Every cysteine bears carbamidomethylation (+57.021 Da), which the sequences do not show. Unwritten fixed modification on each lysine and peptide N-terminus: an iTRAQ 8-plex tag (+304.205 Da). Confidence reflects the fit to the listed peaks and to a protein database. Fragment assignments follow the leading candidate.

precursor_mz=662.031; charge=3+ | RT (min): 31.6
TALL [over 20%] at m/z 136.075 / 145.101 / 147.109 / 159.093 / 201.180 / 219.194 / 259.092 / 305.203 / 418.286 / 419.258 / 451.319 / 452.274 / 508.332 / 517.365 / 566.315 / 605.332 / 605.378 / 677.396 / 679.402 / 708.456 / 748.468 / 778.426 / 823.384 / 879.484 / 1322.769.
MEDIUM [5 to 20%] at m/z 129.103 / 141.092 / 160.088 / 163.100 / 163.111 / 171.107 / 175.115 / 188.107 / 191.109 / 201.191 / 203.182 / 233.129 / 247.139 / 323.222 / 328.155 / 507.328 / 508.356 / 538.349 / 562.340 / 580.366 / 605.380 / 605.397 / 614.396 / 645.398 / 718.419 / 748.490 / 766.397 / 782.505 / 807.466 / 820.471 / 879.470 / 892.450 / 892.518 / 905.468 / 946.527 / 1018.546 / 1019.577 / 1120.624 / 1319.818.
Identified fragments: imm W (159.093), b(1) (419.258), y(1) (451.319), y(2) (508.332), b(2) (605.332), y(4) (708.456), b(3) (718.419), y(5)-NH3 (820.471)
First choice: NWISSVGVESIGK 0.99
Mods: only the fixed ones
Calculated monoisotopic mass: 1983.1250 Da
Intensity explained: 20%
Cleavages seen: 6 of 12
Protein match: Ribulose bisphosphate carboxylase/oxygenase activase, chloroplastic (Ahy_B02g060813, A0A445AJL0)
Protein positions: 358-370

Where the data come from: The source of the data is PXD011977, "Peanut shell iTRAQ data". The sample material stems from Arachis hypogaea. Recorded for this sample: run type: fraction series; material: shell; extract: high-pH reversed-phase peptide fraction; itraq channels: mixed treatment conditions. Proteins were subjected to digestion with trypsin. The spectra were recorded on TripleTOF 5600.